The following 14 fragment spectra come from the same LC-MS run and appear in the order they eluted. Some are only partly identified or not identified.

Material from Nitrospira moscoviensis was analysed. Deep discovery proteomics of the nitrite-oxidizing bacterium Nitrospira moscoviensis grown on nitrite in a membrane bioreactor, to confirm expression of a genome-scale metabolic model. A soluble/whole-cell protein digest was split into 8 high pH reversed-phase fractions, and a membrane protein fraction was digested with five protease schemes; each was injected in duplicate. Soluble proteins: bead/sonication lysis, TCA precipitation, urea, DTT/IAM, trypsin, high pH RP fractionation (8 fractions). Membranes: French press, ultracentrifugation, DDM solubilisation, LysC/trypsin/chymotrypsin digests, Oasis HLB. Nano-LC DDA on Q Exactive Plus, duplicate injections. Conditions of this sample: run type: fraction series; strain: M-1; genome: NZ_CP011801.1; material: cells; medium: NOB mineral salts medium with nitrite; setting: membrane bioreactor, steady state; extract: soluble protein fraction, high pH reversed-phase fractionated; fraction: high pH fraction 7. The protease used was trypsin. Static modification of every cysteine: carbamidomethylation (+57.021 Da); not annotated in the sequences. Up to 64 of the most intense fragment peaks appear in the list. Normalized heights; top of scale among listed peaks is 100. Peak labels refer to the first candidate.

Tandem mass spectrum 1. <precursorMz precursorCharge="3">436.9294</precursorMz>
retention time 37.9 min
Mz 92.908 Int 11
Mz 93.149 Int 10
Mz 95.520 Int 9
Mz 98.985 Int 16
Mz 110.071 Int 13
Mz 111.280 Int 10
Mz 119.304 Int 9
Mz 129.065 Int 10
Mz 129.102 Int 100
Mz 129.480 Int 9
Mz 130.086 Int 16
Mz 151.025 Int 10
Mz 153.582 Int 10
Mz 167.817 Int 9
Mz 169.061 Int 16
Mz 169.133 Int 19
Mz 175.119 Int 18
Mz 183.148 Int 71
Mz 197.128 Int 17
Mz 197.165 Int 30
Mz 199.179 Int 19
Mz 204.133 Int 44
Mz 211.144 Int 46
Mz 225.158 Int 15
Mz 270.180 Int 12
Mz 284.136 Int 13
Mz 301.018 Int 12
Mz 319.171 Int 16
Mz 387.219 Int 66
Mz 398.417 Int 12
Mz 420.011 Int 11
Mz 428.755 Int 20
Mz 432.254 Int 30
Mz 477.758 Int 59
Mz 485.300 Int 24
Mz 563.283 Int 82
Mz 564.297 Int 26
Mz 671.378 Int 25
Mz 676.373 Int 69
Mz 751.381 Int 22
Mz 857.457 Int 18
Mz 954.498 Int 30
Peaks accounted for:
mz,ion
129.102,y1-H2O
477.758,y8^2+
204.133,y2
671.378,y6
751.381,internal PWVRPD
169.133,b3-H2O^2+
857.457,y7
130.086,y1-NH3
225.158,b2-NH3
First choice: KILPWVRPDGK
Assignment confidence: probable

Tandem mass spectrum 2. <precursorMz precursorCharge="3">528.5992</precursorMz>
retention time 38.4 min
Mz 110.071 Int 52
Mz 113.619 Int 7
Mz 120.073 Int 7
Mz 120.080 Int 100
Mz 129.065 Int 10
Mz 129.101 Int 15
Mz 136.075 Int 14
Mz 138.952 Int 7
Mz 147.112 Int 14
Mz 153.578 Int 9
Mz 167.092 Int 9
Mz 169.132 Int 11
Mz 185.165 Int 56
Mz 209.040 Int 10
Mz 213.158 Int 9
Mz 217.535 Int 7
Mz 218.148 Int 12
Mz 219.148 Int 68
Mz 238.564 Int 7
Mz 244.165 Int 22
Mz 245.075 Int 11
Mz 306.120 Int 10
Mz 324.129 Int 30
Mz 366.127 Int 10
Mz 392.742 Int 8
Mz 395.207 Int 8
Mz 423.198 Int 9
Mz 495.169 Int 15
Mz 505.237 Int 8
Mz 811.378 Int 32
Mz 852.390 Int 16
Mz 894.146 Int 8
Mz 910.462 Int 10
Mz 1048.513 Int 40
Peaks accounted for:
mz,ion
120.080,imm(F)
185.165,a2
110.071,imm(H)
1048.513,y9
324.129,internal EGH
244.165,y2
852.390,y7
129.101,y1-H2O
147.112,y1
306.120,internal EGH-H2O
213.158,b2
423.198,internal VEGH
505.237,y4
First choice: LVEGHPVFEACTPK
Assignment confidence: probable

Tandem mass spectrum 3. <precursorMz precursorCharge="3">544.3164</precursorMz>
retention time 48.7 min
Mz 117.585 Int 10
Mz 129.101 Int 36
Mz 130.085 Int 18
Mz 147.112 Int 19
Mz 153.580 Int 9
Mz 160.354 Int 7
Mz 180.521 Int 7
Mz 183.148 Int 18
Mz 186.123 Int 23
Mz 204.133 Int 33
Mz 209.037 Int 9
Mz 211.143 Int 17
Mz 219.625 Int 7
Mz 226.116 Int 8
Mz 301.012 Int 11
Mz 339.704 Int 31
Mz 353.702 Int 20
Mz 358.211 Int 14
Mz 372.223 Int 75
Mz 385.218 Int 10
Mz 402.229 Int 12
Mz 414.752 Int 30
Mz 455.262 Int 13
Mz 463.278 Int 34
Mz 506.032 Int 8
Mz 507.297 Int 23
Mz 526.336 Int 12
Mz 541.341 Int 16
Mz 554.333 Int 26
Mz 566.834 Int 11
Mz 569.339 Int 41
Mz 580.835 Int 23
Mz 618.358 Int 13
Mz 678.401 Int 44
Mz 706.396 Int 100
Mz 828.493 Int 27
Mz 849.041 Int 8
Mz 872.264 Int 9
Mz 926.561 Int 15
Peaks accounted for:
mz,ion
706.396,b6
372.223,y4
678.401,a6
569.339,b5
129.101,y1-H2O
463.278,y9^2+
204.133,y2
414.752,y8^2+
828.493,y8
554.333,internal PPLFV
580.835,b10^2+
186.123,y2-H2O
507.297,b9^2+
353.702,b6^2+
147.112,y1
130.085,y1-NH3
183.148,internal PL-CO
211.143,internal PL
541.341,a5
358.211,internal PLF
618.358,y6
455.262,internal PPLF
402.229,b7^2+
385.218,b3
226.116,internal PAG
First choice: LRDIAHPPLFVPAGK
Assignment confidence: confident

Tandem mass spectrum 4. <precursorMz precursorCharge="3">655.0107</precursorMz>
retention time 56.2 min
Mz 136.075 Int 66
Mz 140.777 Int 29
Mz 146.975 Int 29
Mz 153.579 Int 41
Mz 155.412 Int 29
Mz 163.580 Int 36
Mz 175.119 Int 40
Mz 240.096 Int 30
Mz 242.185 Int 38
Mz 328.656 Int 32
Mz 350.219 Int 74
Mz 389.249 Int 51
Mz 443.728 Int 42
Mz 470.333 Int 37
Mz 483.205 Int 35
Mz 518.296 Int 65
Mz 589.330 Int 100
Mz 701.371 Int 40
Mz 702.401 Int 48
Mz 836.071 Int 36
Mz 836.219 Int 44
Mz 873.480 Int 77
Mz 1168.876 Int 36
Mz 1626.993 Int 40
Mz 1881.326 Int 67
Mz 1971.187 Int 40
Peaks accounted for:
mz,ion
589.330,y5
873.480,y8
518.296,y4
389.249,y3
702.401,y6
175.119,y1
701.371,b7
242.185,b2
First choice: LKTDTAAFNQGNLAETLR
Assignment confidence: probable

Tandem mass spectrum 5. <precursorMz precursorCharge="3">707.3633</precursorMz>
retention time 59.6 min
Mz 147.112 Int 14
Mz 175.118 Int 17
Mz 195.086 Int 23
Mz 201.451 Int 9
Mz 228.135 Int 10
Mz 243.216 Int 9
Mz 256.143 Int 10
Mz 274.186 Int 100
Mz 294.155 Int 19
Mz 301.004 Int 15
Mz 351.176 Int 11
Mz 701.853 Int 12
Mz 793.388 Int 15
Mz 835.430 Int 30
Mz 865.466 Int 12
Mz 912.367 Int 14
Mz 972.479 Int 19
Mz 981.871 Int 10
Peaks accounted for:
mz,ion
274.186,y2
835.430,y7
195.086,internal GH
972.479,y8
294.155,internal GHV
175.118,y1
793.388,y13^2+
865.466,b8
First choice: LKGHVVACPWHDLAFDVR
Assignment confidence: probable

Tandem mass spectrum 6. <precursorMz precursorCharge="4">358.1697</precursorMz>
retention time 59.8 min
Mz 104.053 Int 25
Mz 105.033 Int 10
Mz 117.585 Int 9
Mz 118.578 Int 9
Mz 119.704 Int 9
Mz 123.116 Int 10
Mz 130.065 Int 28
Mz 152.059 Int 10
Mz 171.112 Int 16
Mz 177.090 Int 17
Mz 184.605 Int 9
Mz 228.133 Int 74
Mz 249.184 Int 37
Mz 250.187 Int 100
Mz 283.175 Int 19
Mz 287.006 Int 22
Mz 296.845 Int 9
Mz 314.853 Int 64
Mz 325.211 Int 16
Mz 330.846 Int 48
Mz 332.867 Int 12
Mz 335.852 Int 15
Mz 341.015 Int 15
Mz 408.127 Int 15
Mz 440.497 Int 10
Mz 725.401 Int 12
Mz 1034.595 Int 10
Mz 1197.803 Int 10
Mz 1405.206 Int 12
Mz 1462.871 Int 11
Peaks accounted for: none made
First choice: not identified

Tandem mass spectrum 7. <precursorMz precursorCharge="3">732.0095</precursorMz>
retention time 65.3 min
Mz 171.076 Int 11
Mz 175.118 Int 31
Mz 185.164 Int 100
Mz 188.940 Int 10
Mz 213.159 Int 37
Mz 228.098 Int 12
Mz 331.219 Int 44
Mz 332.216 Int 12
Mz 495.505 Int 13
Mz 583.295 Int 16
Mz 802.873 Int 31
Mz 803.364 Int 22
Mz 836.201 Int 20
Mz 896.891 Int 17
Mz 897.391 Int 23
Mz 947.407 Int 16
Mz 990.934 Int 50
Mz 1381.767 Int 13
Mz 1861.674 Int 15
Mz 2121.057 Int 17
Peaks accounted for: none made
First choice: unassigned

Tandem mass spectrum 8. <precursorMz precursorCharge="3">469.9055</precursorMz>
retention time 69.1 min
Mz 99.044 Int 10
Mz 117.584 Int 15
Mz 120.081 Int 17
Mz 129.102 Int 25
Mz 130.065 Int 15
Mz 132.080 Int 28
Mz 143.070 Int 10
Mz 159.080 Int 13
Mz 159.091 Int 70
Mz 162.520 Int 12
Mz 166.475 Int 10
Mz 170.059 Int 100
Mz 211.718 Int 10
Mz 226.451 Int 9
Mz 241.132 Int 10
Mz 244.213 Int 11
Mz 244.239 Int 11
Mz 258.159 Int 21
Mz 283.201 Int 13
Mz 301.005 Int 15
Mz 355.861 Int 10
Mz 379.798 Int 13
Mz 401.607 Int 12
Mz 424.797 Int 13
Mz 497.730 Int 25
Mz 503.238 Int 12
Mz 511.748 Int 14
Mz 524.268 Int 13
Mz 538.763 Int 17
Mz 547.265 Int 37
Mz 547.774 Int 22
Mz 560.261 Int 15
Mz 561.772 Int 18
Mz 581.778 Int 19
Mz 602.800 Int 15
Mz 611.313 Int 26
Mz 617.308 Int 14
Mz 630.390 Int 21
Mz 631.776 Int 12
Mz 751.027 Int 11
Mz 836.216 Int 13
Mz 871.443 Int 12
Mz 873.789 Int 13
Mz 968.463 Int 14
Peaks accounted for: none made
First choice: not identified

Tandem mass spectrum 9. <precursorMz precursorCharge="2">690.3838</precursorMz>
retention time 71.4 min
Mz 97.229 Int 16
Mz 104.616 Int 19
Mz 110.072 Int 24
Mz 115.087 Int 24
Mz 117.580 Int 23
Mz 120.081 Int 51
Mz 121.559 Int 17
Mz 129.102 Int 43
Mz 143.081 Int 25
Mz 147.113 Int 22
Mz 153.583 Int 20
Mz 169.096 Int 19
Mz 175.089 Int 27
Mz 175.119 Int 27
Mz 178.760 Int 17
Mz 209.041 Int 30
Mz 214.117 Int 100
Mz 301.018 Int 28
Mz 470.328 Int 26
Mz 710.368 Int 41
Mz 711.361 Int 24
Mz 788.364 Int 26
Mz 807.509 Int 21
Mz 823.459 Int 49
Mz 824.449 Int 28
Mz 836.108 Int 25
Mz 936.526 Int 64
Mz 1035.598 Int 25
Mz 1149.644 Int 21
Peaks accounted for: none made
First choice: no peptide assigned

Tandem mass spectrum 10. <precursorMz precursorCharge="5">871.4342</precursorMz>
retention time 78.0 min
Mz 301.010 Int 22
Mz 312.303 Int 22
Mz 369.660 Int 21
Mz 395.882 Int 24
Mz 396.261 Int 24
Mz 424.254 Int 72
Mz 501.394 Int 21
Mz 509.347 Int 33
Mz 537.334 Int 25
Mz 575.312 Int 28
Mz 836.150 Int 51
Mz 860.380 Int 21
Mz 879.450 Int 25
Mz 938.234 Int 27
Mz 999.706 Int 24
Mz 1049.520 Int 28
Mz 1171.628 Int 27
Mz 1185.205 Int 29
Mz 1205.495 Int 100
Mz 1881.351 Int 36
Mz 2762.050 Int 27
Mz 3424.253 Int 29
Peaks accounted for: none made
First choice: no confident match

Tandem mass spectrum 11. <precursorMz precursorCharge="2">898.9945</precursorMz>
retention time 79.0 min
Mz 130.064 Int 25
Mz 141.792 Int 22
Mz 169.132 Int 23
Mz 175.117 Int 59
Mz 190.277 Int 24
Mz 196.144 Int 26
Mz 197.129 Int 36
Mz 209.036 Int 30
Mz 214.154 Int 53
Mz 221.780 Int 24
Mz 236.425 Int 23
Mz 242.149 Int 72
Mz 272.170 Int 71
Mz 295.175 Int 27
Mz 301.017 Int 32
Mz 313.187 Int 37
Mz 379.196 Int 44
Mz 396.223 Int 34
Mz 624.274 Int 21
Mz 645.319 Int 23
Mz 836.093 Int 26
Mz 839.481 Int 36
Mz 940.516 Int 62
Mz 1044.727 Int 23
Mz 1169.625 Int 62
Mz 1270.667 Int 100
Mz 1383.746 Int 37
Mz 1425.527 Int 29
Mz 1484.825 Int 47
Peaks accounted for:
mz,ion
1270.667,y11
242.149,b2
1169.625,y10
940.516,y8
175.117,y1
214.154,a2
1484.825,y13
1383.746,y12
313.187,b3
839.481,y7
396.223,b4-H2O
295.175,b3-H2O
First choice: QLATITTQTGAFIIYR
Assignment confidence: confident

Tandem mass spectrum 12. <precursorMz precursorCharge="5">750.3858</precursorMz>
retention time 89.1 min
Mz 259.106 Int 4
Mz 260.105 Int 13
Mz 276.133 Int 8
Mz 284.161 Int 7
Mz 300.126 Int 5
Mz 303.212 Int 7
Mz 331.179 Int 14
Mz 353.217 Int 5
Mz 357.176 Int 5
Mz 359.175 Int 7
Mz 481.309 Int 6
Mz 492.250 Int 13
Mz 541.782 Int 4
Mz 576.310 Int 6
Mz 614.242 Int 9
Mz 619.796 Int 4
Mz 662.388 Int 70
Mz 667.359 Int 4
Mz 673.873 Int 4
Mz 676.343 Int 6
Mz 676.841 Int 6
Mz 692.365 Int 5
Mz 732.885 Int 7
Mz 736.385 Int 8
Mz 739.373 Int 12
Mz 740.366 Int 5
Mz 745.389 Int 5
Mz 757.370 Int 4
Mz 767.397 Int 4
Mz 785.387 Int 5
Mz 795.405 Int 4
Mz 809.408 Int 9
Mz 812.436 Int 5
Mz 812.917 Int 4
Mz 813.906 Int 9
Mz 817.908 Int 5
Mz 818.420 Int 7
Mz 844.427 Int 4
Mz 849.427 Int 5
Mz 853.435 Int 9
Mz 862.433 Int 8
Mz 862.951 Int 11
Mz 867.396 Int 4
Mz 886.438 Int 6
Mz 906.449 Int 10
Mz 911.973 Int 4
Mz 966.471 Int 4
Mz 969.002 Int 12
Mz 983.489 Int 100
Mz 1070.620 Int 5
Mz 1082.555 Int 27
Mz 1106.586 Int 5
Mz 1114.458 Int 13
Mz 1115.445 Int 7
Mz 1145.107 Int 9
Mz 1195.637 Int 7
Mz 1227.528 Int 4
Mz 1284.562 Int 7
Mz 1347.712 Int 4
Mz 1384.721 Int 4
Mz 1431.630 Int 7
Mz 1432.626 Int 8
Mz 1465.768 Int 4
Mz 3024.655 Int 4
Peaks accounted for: none made
First choice: unknown

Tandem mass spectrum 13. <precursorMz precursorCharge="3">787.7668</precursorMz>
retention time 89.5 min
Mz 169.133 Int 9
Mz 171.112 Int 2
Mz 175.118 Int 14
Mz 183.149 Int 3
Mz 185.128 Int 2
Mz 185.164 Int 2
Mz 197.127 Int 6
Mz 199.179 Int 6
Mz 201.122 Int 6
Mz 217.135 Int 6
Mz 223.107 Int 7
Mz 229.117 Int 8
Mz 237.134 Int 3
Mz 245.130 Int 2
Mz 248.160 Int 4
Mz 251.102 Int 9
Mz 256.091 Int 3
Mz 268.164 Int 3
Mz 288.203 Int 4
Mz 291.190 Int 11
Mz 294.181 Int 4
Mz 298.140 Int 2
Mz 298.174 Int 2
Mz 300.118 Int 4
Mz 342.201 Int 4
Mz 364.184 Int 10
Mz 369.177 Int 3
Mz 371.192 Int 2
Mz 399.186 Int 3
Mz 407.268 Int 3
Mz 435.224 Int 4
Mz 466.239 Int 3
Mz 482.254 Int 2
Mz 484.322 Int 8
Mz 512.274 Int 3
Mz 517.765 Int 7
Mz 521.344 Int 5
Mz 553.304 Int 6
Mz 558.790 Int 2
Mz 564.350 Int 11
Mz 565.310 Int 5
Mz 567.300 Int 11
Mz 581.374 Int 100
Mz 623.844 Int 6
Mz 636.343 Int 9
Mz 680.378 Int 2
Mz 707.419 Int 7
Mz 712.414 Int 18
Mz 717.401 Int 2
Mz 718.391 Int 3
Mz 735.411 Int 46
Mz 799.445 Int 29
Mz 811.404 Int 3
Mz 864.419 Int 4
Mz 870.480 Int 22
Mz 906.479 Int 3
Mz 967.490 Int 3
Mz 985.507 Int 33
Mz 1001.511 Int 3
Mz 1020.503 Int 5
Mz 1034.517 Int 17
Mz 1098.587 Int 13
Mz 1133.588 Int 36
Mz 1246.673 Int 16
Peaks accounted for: none made
First choice: no reliable match
Several fragments fit a peptide of similar m/z: GITNLHVPSDVIIDASM(+15.99)PPVIR/3 at m/z 787.42, with b2 171.112, y1 175.118, y2 288.203, y4 484.322, y5 581.374, b6 636.343, b7 735.411, y9 1001.511, b11 1133.588, b12 1246.673

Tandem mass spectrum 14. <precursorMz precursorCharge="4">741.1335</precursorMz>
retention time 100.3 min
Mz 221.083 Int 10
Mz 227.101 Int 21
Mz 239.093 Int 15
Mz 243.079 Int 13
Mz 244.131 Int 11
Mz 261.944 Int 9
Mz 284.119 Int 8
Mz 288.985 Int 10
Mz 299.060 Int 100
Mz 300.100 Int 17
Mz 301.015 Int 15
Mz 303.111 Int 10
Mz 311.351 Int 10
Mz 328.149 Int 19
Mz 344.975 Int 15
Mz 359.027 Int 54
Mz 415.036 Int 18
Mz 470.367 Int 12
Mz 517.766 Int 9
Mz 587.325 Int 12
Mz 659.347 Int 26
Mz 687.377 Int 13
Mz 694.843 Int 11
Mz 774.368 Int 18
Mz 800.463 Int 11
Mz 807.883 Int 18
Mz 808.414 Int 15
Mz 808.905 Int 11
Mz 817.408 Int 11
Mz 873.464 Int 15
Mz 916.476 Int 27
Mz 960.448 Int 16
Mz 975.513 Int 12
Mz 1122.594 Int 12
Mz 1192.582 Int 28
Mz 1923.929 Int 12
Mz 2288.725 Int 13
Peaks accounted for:
mz,ion
1192.582,y10
916.476,y8
808.414,y14-NH3^2+
873.464,y15^2+
687.377,b7
587.325,y5
800.463,b8
First choice: SKGPFVALNCAAIPETLFESELFGHVK
Assignment confidence: possible